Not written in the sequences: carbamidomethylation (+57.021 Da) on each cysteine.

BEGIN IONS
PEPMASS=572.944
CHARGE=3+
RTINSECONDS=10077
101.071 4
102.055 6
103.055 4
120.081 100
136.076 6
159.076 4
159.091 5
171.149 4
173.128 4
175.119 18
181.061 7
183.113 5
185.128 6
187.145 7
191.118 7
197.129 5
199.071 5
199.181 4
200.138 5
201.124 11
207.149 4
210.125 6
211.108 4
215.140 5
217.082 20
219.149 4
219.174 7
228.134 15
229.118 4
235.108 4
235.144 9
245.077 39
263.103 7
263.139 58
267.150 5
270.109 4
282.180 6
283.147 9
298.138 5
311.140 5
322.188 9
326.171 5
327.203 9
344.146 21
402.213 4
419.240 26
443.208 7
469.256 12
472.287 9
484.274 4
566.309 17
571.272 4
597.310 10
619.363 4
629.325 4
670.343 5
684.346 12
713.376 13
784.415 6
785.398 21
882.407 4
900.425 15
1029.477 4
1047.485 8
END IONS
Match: DEVVQVFDTSQFFR (confidence 99%)
Modified residues: none | Elemental formula: C78H113N19O25 | Calculated mass: 1715.8155 Da | Matched intensity: 55% | Bond coverage: 11 of 13 | Protein's organism: Homo sapiens | Precursor neutral mass: 1715.810 Da | Residues the ladder does not order: D1-E2, V4-Q5
Ions assigned: 175.119 = y1, 322.188 = y2, 469.256 = y3, 597.310 = y4, 684.346 = y5, 785.398 = y6, 900.425 = y7, 1047.485 = y8, 245.077 = b2, 344.146 = b3, 571.272 = b5, 670.343 = b6, 882.407 = y7-H2O, 1029.477 = y8-H2O, 217.082 = a2, 200.138 = internal VQ-CO, 201.124 = internal EV-CO, 211.108 = internal EV-H2O, 228.134 = internal VQ, 229.118 = internal EV, 235.108 = internal FD-CO, 263.103 = internal FD, 327.203 = internal VVQ, 101.071 = imm. Q, 102.055 = imm. E, 120.081 = imm. F

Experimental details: Taxonomy: Homo sapiens. Enzyme: trypsin. Fragment ions were generated by HCD.